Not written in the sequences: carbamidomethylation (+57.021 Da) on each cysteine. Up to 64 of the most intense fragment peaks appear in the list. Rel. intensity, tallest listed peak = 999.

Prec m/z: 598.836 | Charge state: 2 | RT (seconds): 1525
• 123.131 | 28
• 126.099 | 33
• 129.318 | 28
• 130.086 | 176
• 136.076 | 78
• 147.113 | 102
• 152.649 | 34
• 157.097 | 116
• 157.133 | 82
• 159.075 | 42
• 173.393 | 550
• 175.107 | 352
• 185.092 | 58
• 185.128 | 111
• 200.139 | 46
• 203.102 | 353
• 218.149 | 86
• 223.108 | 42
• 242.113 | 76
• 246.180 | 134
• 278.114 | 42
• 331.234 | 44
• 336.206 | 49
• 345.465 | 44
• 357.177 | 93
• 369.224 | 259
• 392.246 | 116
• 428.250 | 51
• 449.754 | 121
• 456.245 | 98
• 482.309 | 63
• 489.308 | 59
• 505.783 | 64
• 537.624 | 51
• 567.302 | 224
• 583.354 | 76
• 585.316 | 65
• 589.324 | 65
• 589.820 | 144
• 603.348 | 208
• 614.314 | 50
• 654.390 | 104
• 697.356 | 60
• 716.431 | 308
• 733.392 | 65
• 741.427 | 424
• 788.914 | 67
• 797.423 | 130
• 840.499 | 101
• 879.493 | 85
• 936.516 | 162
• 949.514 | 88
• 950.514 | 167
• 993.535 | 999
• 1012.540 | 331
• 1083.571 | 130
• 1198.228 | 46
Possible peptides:
- LAGDVSATIPPR - very high
Elemental formula: C52H89N15O17
Monoisotopic mass: 1195.6561 Da
Intensity explained: 28%
Protein match: Aspartokinase (ask, A0A0D8FUD5)
Observed mass: 1195.657 Da
Residues the ladder does not order: G3-D4, P10-R12
Labelled peaks: 369.22 (y3 +PPR), 482.31 (y4 +I), 583.35 (y5 +T), 654.39 (y6 +A), 741.43 (y7 +S), 840.50 (y8 +V), 1012.54 (y10 +GD), 1083.57 (y11 +A), 185.13 (b2 +LA), 357.18 (b4 +GD), 456.25 (b5 +V), 614.31 (b7 +SA), 697.36 (b8-H2O), 157.13 (a2), 428.25 (a5), 589.82 (prec-H2O^2+)
Apparently also in the isolation window: TTGGYINSALAK (2+), giving 147.11 (y1), 203.10 (b2), 218.15 (y2), 331.23 (y3), 603.35 (y6), 716.43 (y7), 879.49 (y8), 936.52 (y9), 993.54 (y10)

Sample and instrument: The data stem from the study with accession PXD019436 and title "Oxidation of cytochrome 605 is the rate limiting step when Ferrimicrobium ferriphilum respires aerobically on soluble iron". Sample species: Ferrimicrobium acidiphilum DSM 19497. Experimental condition: run type: fraction series; strain: DSM 19497; material: cells; fraction: basic reverse phase fraction 07. Digestion enzyme: trypsin. Which instrument and fragmentation? Orbitrap Fusion and HCD.